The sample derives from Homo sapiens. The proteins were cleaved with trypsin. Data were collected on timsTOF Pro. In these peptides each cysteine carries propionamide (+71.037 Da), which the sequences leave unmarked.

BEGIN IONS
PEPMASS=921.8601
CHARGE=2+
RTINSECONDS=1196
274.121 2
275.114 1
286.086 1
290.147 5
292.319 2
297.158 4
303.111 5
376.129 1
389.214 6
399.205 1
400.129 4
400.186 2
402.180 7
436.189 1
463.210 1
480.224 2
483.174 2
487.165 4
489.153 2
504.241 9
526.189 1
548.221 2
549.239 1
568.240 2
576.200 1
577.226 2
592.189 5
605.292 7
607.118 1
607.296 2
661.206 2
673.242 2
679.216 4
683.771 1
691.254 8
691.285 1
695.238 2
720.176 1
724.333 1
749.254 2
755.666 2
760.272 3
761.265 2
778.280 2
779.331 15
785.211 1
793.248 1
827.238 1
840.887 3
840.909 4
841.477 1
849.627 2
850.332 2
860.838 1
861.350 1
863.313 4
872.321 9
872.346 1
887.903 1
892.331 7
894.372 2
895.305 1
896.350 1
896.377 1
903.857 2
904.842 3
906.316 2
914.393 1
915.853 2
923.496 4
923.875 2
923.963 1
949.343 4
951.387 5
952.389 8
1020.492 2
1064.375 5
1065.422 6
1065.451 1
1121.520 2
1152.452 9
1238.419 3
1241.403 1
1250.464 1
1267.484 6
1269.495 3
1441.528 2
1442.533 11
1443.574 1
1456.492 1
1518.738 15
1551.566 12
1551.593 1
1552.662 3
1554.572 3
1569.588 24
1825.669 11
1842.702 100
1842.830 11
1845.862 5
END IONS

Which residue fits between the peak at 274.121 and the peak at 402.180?
With a residue mass of 128.059, glutamine (Q) matches the gap of 128.059.

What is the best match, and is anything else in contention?
VCQCDSNGDCTDVDR 99%

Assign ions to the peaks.
274.121: b2; 290.147: y2; 389.214: y3; 402.180: b3; 504.241: y4; 605.292: y5; 673.242: b5-H2O; 691.254: b5; 760.272: b6-H2O; 761.265: b6-NH3; 778.280: b6; 779.331: y6; 863.313: y14-H2O^2; 872.321: y14^2; 892.331: b7; 894.372: y7; 949.343: b8; 951.387: y8; 1064.375: b9; 1065.422: y9; 1152.452: y10; 1238.419: b10; 1250.464: y11-NH3; 1267.484: y11; 1441.528: y12; 1551.593: y13-H2O; 1569.588: y13; 1842.702: parent

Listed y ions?
y2, y3, y4, y5, y6, y7, y8, y9, y10, y11, y12, y13 and y14.